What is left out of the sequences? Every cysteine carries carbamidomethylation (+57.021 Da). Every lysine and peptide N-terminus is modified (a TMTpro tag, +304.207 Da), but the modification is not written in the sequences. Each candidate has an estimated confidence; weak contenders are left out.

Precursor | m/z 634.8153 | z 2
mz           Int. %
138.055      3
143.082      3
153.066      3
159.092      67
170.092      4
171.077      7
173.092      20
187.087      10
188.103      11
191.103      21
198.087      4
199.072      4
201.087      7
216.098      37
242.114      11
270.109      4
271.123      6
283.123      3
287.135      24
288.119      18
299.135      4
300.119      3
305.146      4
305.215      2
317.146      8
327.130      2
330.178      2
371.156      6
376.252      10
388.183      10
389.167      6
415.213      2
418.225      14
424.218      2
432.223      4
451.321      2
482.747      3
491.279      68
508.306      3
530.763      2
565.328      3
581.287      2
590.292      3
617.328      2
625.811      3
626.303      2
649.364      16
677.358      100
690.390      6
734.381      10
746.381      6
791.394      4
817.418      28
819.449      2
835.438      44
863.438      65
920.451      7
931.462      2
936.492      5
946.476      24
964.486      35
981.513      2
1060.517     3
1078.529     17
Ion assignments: 159.092 (immonium W); 173.092 (y2-H2O); 188.103 (TN-CO internal); 191.103 (y2); 198.087 (TN-H2O internal); 216.098 (TN internal); 287.135 (y3-H2O); 288.119 (y3-NH3); 299.135 (TNT-H2O internal); 305.146 (y3); 305.215 (whole tag); 317.146 (TNT internal); 376.252 (b1); 388.183 (y4-H2O); 389.167 (y4-NH3); 491.279 (b2); 625.811 (precursor-H2O++); 626.303 (precursor-NH3++); 649.364 (a3); 677.358 (b3); 835.438 (a4); 863.438 (b4); 936.492 (a5); 946.476 (b5-H2O); 964.486 (b5); 1060.517 (b6-H2O); 1078.529 (b6)
Hits:
1) ADWWTNTA [high]
Modifications: only the fixed ones; Share of listed intensity explained: 77%; Protein match: Pre-mRNA-processing-splicing factor 8 (Prpf8, Q99PV0); Neutral mass: 1267.616 Da; Termini: one end was not made by the enzyme; Order taken from the database: T7-A8

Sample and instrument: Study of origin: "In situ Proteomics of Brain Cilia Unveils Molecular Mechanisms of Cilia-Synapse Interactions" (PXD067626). The sample analysed here came from Mus musculus. Sample conditions: extract: streptavidin-enriched biotinylated proteins; fraction: fraction 6. The digesting enzyme was trypsin. Fragmentation was carried out by HCD.